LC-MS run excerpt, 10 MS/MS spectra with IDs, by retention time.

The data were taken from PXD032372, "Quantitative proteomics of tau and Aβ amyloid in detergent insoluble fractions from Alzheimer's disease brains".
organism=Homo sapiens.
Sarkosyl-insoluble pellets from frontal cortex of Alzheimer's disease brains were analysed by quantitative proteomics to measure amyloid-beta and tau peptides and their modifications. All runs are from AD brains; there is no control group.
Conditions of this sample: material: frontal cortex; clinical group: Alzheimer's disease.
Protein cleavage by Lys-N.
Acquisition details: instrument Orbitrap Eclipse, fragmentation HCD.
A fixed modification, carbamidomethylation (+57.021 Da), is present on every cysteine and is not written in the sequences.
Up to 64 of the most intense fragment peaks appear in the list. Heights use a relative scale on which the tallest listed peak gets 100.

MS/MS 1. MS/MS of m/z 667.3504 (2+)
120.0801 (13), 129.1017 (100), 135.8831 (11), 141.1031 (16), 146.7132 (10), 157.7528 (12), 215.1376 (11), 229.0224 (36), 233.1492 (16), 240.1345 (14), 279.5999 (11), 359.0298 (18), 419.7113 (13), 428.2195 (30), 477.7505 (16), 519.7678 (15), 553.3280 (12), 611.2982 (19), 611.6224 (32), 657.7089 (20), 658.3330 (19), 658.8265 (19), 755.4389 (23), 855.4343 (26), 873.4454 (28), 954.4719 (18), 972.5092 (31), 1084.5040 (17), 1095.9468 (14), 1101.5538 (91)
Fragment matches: 233.15 -> y2 +IT, 873.45 -> b8, 972.51 -> b9 +V, 1101.55 -> b10 +E, 215.14 -> y2-H2O, 658.33 -> y6-H2O, 855.43 -> b8-H2O, 428.22 -> b8-H2O^2, 477.75 -> b9-H2O^2, 658.83 -> precursor-NH3^2
Interpretation: KSQLNSQSVEIT, strong, 90%
Chemical formula: C55H96N16O22
Bond coverage: 3 of 11

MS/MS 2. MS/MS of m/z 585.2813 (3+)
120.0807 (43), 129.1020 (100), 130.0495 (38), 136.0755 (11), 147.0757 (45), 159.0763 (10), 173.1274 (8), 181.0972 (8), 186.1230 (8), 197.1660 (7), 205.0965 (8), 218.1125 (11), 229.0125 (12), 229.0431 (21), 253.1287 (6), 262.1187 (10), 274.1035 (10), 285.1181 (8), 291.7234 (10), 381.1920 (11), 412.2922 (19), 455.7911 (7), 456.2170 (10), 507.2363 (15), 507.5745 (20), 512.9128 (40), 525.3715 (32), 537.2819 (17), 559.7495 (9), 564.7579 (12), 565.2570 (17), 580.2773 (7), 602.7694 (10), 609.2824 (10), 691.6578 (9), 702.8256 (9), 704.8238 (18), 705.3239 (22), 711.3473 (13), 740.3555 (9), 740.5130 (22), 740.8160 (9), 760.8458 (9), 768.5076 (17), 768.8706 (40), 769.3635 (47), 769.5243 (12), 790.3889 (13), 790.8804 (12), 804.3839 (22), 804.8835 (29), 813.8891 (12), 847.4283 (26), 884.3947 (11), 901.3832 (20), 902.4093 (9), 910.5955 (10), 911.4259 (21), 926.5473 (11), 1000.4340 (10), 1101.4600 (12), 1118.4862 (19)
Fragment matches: 147.08 -> y1 +Q, 218.11 -> y2 +A, 884.39 -> y7, 1118.49 -> y9 +SF, 559.75 -> y9^2, 609.28 -> y10^2 +V, 186.12 -> b2 +KG, 537.28 -> b5 +FGF, 711.35 -> b12^2, 768.87 -> b13^2 +D, 804.38 -> b14^2 +A, 130.05 -> y1-NH3, 1101.46 -> y9-NH3, 702.83 -> b12-NH3^2, 262.12 -> internal-GFG, 120.08 -> imm. F, 804.88 -> b14^2 M+1
Interpretation: KGFGFVSFERHEDAQ, very strong, 99%
Chemical formula: C79H112N22O24
Bond coverage: 7 of 14

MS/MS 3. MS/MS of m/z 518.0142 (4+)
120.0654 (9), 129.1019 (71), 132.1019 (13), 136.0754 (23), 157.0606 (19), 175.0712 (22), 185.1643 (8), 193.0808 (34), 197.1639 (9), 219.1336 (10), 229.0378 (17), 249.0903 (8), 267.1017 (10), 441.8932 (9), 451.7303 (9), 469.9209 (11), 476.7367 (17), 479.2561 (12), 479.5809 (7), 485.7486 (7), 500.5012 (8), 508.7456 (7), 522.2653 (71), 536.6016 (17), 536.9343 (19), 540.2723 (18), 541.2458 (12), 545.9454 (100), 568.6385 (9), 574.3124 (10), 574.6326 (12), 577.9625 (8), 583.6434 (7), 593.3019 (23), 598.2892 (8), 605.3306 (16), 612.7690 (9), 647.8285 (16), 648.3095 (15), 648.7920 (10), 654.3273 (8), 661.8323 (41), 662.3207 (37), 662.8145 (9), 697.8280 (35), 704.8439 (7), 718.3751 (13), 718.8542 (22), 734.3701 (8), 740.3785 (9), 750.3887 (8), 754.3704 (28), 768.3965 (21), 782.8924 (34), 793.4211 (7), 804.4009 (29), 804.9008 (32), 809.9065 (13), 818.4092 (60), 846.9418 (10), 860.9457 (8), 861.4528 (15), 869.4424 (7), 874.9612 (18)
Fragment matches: 193.08 -> y2 +SS, 734.37 -> b6, 593.30 -> b10^2, 661.83 -> b11^2 +H, 718.38 -> b12^2 +L, 479.26 -> b12^3, 782.89 -> b13^2 +E, 522.27 -> b13^3, 818.41 -> b14^2 +A, 545.95 -> b14^3, 874.96 -> b15^2 +L, 583.64 -> b15^3, 175.07 -> y2-H2O, 809.91 -> b14-NH3^2, 136.08 -> imm. Y
Interpretation: KLVDYDSARHHLEALQSS, strong, 90%
Chemical formula: C89H141N27O30
Bond coverage: 8 of 17

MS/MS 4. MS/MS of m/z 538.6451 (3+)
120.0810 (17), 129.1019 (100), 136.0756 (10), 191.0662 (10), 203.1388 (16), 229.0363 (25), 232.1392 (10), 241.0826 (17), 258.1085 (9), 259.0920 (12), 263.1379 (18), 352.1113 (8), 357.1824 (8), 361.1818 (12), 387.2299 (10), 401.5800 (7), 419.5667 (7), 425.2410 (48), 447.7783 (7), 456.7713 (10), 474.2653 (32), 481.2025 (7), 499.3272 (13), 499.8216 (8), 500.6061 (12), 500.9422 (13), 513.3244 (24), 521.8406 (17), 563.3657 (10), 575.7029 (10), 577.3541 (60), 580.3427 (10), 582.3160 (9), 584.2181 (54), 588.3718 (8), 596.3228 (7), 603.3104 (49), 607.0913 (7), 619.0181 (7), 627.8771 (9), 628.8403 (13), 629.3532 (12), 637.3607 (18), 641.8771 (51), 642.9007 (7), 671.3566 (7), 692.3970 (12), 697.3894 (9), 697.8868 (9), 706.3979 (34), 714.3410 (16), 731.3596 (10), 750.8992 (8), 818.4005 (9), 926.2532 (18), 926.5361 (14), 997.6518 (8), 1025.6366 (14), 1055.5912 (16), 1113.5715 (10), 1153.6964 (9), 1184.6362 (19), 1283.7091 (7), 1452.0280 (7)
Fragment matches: 203.14 -> y2 +IA, 1025.64 -> b10, 513.32 -> b10^2, 1153.70 -> b11 +Q, 577.35 -> b11^2, 641.88 -> b12^2 +E, 706.40 -> b13^2 +E, 447.78 -> b9-H2O^2, 697.39 -> b13-H2O^2, 697.89 -> b13-NH3^2, 997.65 -> a10
Interpretation: KVATGRVLSLQEEIA, strong, 90%
Chemical formula: C70H124N20O23
Bond coverage: 4 of 14

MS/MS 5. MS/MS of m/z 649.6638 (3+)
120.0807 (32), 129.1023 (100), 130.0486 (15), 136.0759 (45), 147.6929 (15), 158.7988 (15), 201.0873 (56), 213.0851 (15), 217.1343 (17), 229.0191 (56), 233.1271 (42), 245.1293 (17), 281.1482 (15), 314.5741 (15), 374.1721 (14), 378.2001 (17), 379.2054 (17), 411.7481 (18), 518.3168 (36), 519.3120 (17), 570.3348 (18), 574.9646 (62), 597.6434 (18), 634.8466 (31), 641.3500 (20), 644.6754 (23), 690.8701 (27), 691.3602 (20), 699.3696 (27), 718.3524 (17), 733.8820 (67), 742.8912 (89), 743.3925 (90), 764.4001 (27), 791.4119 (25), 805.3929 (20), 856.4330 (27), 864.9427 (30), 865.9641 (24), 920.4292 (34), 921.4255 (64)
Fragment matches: 921.43 -> y8, 570.33 -> b11^2, 634.85 -> b12^2 +E, 699.37 -> b13^2 +E, 742.89 -> b14^2 +S, 791.41 -> b15^2 +P, 864.94 -> b16^2 +F, 201.09 -> y2-H2O, 690.87 -> b13-NH3^2, 733.88 -> b14-H2O^2, 856.43 -> b16-NH3^2, 374.17 -> internal-PFE, 120.08 -> imm. F, 743.39 -> b14^2 M+1
Interpretation: KAQTGPLRSSLEESPFEA, strong, 90%
Chemical formula: C84H135N23O30
Bond coverage: 7 of 17

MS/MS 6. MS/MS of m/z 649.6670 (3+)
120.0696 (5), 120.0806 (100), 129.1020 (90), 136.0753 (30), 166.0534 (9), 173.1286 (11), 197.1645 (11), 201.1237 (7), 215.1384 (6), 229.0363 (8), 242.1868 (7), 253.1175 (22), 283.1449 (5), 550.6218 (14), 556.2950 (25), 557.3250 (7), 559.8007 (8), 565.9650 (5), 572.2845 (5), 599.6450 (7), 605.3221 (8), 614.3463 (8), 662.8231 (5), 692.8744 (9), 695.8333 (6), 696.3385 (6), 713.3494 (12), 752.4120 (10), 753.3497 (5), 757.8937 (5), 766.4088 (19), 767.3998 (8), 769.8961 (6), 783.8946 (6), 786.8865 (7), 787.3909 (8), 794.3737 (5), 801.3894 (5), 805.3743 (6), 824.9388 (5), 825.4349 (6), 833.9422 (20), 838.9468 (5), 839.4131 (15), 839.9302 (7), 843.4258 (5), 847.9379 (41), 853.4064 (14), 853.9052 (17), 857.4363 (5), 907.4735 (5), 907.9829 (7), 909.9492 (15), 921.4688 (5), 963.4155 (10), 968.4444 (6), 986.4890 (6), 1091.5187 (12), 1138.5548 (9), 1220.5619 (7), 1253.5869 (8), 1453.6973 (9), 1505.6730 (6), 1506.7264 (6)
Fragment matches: 253.12 -> y2 +FS, 963.42 -> y7, 1091.52 -> y8 +K, 1220.56 -> y9 +E, 695.83 -> y11^2 +GL, 1505.67 -> y12 +D, 753.35 -> y12^2, 853.41 -> y14^2 +TV, 909.95 -> y15^2 +L, 242.19 -> b2 +KL, 557.33 -> b5 +TVD, 614.35 -> b6 +G, 692.87 -> b12^2, 766.41 -> b13^2 +F, 847.94 -> b14^2 +Y, 921.47 -> b15^2 +F, 794.37 -> y13-NH3^2, 757.89 -> b13-NH3^2, 838.95 -> b14-H2O^2, 839.41 -> b14-NH3^2, 173.13 -> internal-TV-CO, 201.12 -> internal-TV, 215.14 -> internal-LT, 120.08 -> imm. F, 136.08 -> imm. Y, 696.34 -> y11^2 M+1, 853.91 -> y14^2 M+1
Interpretation: KLTVDGLEKERDFYFS, very strong, 99%
Chemical formula: C89H135N21O28
Bond coverage: 12 of 15

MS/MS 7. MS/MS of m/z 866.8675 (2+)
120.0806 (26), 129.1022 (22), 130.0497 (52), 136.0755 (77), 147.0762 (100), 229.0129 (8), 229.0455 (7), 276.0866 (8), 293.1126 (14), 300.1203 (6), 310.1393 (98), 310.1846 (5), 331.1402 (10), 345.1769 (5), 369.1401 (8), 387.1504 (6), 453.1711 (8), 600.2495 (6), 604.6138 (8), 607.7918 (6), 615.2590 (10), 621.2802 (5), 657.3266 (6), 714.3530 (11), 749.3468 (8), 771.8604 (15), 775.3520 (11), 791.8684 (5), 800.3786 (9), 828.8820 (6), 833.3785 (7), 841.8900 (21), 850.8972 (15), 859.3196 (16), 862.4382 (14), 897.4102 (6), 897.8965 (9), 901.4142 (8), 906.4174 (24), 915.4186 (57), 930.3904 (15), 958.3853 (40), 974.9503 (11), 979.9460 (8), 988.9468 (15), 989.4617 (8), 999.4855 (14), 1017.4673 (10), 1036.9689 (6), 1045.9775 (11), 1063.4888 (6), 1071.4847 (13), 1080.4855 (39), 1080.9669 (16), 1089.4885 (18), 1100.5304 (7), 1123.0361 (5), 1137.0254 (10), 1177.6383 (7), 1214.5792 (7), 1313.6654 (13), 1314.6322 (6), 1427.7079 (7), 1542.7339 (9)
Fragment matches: 775.35 -> y8, 453.17 -> b4, 600.25 -> b5 +F, 859.32 -> b8 +SDG, 958.39 -> b9 +V, 930.39 -> a9, 120.08 -> imm. F
Interpretation: (ac)-ADHSFSDGVPSDSVEAA, strong, 90%
Chemical formula: C72H105N19O31
Bond coverage: 4 of 16

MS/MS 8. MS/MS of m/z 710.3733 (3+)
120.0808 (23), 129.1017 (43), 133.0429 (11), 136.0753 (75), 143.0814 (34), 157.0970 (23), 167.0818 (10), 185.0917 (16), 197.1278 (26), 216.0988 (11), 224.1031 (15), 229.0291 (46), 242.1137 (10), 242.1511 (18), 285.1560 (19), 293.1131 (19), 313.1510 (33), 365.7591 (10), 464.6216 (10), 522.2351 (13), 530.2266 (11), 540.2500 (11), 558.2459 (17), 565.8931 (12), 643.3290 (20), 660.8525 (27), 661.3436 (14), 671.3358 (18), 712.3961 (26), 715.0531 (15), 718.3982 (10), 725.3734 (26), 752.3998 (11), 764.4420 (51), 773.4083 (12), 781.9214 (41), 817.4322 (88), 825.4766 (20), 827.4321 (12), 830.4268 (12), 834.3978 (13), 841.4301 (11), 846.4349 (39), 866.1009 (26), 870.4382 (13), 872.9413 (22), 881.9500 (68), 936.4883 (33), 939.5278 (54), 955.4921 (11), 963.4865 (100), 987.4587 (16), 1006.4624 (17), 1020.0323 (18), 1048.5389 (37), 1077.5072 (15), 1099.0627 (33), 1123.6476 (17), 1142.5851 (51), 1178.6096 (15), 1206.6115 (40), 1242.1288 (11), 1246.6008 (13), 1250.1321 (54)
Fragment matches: 846.43 -> y8, 1006.46 -> y9 +C, 1077.51 -> y10 +A, 712.40 -> b7, 825.48 -> b8 +I, 939.53 -> b9 +N, 1123.65 -> b11 +IA, 963.49 -> b18^2, 120.08 -> b2-H2O^2, 133.04 -> imm. C(cam)
Interpretation: KQAIVGDINIACPGM(ox)LDLKG, strong, 90%
Chemical formula: C91H157N25O29S2
Bond coverage: 7 of 19

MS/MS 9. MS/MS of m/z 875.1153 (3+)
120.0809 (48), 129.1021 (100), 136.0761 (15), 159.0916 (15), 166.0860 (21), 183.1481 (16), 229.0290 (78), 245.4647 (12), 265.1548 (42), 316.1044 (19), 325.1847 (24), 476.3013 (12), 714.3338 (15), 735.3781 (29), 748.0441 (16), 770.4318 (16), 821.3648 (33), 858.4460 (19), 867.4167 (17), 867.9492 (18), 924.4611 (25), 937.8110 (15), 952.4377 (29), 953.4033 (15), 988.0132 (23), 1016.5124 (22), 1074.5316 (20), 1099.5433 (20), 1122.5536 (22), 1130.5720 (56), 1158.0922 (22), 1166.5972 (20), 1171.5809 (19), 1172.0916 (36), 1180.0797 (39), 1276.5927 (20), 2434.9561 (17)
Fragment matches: 166.09 -> y1 +F, 265.15 -> y2 +V, 770.43 -> b7, 1276.59 -> b11, 867.42 -> b15^2, 988.01 -> b18^2 +LGA, 1016.51 -> b19^2 +G, 1130.57 -> b22^2 +NGG, 1180.08 -> b23^2 +V, 1171.58 -> b23-NH3^2, 120.08 -> imm. F, 1172.09 -> b23-NH3^2 M+1
Interpretation: KVGELKDDDFEKISELGAGNGGVVF, strong, 90%
Chemical formula: C116H183N29O40
Bond coverage: 8 of 24

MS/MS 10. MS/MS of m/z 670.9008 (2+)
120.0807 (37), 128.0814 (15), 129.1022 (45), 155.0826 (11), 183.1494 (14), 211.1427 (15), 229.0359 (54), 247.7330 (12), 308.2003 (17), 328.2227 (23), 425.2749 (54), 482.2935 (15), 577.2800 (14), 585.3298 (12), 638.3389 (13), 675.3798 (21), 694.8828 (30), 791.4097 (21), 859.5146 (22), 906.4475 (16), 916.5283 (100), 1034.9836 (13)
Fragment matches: 328.22 -> y3 +PLV, 425.27 -> y4 +P, 482.29 -> y5 +G, 675.38 -> b6, 859.51 -> b8 +LA, 916.53 -> b9 +G, 155.08 -> internal-GP, 183.15 -> internal-PL-CO, 211.14 -> internal-PL, 120.08 -> imm. F
Interpretation: KQGTIFLAGPPLV, strong, 90%
Chemical formula: C64H105N15O16
Bond coverage: 4 of 12